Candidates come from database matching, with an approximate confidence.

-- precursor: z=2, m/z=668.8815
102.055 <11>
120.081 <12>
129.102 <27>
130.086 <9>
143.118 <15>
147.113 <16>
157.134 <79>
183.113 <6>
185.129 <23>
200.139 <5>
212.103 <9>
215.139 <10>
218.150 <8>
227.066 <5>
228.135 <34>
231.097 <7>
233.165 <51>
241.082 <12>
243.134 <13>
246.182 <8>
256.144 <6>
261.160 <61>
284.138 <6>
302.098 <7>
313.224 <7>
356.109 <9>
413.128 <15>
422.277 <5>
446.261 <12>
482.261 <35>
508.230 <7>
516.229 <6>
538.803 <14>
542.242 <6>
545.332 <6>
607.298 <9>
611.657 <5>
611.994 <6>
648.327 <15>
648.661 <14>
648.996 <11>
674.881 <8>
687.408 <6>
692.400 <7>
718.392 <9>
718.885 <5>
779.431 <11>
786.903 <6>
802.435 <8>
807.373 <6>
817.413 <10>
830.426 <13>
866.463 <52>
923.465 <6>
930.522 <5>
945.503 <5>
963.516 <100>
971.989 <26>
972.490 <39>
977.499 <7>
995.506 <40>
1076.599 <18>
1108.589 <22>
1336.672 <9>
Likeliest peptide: FIIPTDVEKFK, confident
Modifications: none | Elemental formula: C65H101N13O17 | Calculated monoisotopic mass: 1335.7438 Da | Explained intensity: 40% | Cleavages seen: 5 of 10 | Protein match: DUF493 domain-containing protein (Celly_3176, F0REH8) | Position in protein: 31-41 | Species: Cellulophaga lytica
Fragment matches:
102.055: Imm-E
120.081: Imm-F
129.102: y1-H2O
130.086: y1-NH3
147.113: y1
233.165: a2
261.160: b2
422.277: y3
482.261: y8++
538.803: y9++
866.463: y7
945.503: y8-H2O
963.516: y8
1076.599: y9
Probable second peptide in the scan: AIEEDGLPWSHVYNEKDVQEIAK, charge 4, m/z 668.33; its peaks: b2 185.129, y2 218.150, y6 687.408, y7 802.435, y8 930.522, y11 1336.672

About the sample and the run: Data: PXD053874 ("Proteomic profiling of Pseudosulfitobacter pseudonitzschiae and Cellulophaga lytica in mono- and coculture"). Species in the dataset: Cellulophaga lytica and Pseudosulfitobacter pseudonitzschiae. The proteins had been digested by trypsin. Note that the data were acquired on Orbitrap Exploris 480 with HCD fragmentation.